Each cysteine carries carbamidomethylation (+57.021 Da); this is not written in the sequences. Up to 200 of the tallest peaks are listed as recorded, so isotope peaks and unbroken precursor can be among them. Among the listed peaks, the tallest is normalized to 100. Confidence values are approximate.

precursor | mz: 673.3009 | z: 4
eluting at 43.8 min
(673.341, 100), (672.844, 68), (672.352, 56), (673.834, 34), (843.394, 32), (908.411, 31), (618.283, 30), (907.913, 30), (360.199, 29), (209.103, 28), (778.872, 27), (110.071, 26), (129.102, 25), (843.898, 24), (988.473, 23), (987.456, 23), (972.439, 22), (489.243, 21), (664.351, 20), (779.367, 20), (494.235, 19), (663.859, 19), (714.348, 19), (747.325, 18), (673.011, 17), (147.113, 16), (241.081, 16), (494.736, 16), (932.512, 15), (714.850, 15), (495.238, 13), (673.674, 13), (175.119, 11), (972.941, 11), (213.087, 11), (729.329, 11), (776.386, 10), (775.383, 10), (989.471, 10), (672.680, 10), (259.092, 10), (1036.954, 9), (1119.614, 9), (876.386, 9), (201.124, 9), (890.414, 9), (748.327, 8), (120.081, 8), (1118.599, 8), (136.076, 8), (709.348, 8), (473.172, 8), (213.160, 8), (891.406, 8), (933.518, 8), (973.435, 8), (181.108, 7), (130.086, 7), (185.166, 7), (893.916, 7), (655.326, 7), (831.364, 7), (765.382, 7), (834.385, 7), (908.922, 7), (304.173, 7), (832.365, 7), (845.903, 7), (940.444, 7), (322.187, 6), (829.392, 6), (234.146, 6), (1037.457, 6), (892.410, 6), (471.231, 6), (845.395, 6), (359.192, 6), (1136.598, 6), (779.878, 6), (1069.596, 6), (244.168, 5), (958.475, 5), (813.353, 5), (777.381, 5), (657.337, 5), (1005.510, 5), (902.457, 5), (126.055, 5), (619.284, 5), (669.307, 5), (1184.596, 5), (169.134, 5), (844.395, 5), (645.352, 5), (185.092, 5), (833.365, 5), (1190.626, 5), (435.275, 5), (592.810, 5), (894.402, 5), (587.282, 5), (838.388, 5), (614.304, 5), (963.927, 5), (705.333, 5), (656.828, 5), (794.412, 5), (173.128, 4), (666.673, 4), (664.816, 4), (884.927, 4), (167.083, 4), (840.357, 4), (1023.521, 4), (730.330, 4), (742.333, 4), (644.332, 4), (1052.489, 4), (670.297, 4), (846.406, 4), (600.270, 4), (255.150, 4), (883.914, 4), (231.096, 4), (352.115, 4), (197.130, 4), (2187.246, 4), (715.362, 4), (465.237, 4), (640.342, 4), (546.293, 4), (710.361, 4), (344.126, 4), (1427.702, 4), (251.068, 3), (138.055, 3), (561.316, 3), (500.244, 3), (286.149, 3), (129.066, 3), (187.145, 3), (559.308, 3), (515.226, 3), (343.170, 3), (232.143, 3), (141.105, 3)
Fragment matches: 175.119 y1+; 360.199 y3+; 489.243 y4+; 618.283 y5+; 747.325 y6+; 201.124 b2+; 932.512 b8+; 1184.596 b10+; 592.810 b10++; 656.828 b11++; 1427.702 b12+; 714.348 b12++; 778.872 b13++; 843.394 b14++; 907.913 b15++; 972.439 b16++; 1036.954 b17++; 286.149 y2-NH3+; 343.170 y3-NH3+; 471.231 y4-H2O+; 600.270 y5-H2O+; 834.385 b14-H2O++; 963.927 b16-NH3++; 173.128 a2+; 494.235 internal IHDQ; 110.071 immonium H; 120.081 immonium F; 495.238 internal IHDQ 13C; 619.284 y5+ 13C; 714.850 b12++ 13C; 748.327 y6+ 13C; 779.367 b13++ 13C; 843.898 b14++ 13C; 844.395 b14++ 13C2; 908.411 b15++ 13C; 933.518 b8+ 13C; 972.941 b16++ 13C; 973.435 b16++ 13C2; 1037.457 b17++ 13C
Interpretation: VTSFRDLIHDQDEEEEEEEGQR
P(correct): 99%
Next best: n/a
Modified residues: none
Bonds covered: 13 of 21
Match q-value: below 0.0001
Order not fixed by the main ion series: V1-T2, S3-I8, H9-D10, G20-Q21
Looks chimeric with: ASLSPMDEPVPDSESPVEK (3+, m/z 671.98): 147.113 y1+; 359.192 b4+; 559.308 y5+; 587.282 b6+; 775.383 y7+; 890.414 y8+; 987.456 y9+

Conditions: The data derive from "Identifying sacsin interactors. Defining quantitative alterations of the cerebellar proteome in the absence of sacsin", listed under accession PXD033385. The study covers Homo sapiens and Mus musculus. Sample conditions: strain: C57BL/6; material: cerebellum; genotype: Sacs knockout; extract: whole tissue lysate (8 M urea); method: Orbitrap Exploris 480. The digest was prepared with trypsin. Fragmented using HCD.